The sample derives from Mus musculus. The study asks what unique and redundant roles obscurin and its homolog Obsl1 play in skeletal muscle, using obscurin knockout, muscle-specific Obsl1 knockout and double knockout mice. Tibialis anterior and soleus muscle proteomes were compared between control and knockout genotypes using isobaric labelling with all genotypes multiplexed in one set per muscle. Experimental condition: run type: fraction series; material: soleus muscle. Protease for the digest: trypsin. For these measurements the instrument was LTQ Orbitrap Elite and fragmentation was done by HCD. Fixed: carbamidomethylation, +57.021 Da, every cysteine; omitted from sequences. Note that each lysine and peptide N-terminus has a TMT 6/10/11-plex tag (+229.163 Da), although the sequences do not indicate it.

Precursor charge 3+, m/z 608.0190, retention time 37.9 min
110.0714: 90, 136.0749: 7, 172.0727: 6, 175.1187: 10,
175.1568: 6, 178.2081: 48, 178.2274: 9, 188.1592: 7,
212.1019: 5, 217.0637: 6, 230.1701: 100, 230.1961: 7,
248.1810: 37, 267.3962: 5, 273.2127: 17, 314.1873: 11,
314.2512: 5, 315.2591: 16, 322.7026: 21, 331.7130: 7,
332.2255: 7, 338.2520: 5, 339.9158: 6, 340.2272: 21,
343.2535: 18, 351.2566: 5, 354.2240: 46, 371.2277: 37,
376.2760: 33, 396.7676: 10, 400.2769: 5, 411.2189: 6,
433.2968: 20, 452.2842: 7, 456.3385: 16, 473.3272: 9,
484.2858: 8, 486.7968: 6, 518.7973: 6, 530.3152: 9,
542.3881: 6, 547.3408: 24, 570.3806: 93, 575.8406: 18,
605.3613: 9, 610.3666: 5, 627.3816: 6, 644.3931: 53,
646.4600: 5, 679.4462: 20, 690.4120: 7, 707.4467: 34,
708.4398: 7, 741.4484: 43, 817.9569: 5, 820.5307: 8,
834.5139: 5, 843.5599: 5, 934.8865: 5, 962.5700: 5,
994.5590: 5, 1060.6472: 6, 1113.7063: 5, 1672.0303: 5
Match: ILNHLM(+15.99)NPPNGK (99%)
PTMs: oxidation on M6 | Elemental formula: C75[13C]8H138N20[15N]2O21S | Calculated mass: 1821.0337 Da | Error: +0.8 ppm | Matched intensity: 67% | Bonds covered: 11 of 11 | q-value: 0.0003 | Protein: UTP--glucose-1-phosphate uridylyltransferase (Ugp2, Q91ZJ5) | Residues: 263-274 | Specificity: one end was not made by the enzyme | Order not fixed by the main ion series: none
Assignments: 110.07 is immonium H, 172.07 is int NG, 212.10 is int NP, 230.17 is intact tag, 314.19 is y4-17^2, 315.26 is a1, 322.70 is y4^2, 343.25 is b1, 354.22 is b4^2, 371.23 is y5^2, 376.28 is y1, 433.30 is y2, 456.34 is b2, 484.29 is b6^2, 530.32 is y3-17, 542.39 is a3, 547.34 is y3, 570.38 is b3, 644.39 is y4, 679.45 is a4, 690.41 is b4-17, 707.45 is b4, 741.45 is y5, 820.53 is b5